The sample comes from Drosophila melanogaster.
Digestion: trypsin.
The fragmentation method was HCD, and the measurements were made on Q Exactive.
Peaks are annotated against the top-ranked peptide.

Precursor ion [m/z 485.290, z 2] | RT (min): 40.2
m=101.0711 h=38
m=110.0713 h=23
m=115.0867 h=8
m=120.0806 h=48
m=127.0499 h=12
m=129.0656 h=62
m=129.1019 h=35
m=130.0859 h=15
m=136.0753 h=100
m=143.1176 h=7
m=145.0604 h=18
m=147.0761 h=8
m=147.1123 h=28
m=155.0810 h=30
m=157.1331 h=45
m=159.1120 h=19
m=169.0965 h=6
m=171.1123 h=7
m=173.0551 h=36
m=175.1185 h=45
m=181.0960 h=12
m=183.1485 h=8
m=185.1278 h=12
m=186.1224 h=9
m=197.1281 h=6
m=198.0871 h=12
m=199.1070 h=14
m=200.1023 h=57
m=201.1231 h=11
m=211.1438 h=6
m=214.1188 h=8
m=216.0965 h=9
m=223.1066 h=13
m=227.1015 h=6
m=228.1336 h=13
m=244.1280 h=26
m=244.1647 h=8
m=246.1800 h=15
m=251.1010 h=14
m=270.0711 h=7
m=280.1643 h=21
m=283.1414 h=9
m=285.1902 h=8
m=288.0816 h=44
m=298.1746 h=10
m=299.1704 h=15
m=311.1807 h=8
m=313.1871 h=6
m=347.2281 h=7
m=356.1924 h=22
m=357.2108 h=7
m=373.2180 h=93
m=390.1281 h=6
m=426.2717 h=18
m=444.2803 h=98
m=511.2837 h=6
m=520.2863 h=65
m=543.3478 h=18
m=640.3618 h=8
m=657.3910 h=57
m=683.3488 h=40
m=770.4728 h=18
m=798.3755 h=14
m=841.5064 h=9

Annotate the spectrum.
{"147.1123": "y1", "246.1800": "y2", "347.2281": "y3", "444.2803": "y4", "543.3478": "y5", "657.3910": "y6", "770.4728": "y7", "841.5064": "y8", "129.0656": "b2", "200.1023": "b3", "313.1871": "b4", "129.1019": "y1-H2O", "130.0859": "y1-NH3", "426.2717": "y4-H2O", "640.3618": "y6-NH3", "101.0711": "a2", "285.1902": "a4", "280.1643": "internal VPT-H2O", "298.1746": "internal VPT", "299.1704": "internal AIN"}

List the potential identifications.
GAAINVPTVK [almost certain, 99%]

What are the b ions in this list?
b2, b3 and b4.

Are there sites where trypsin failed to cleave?
The peptide contains none.